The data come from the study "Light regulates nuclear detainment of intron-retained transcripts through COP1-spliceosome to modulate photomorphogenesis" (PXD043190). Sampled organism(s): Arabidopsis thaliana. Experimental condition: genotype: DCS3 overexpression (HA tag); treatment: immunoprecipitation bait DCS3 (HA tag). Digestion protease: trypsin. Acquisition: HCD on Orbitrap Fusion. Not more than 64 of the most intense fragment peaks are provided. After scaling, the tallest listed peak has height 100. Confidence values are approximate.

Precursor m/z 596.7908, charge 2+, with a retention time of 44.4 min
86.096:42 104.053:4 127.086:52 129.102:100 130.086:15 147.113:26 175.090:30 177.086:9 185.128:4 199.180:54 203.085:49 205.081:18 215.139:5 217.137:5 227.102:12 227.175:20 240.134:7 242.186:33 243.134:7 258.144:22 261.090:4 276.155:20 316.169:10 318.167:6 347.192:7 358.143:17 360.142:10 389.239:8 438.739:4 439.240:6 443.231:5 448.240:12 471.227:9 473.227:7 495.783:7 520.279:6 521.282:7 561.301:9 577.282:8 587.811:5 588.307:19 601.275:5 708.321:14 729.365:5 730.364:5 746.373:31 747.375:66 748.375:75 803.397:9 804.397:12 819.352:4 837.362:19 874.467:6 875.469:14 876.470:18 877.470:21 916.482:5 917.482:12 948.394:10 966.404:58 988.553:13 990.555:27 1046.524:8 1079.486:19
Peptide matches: {"ILEEMETAEK": 0.99}
Chemical formula: C50H85N11O20S
Precursor mass error: -1.9 ppm
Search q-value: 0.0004
Neutral mass: 1191.567 Da
Peak assignments: y1 at 147.113, y2 at 276.155, y3 at 347.192, y4 at 448.240, y5 at 577.282, y6 at 708.321, y7 at 837.362, y8 at 966.404, y9 at 1079.486, b2 at 227.175, y1-H2O at 129.102, y1-NH3 at 130.086, y2-H2O at 258.144, y7-H2O at 819.352, y8-H2O at 948.394, a2 at 199.180, imm L/I at 86.096, imm M at 104.053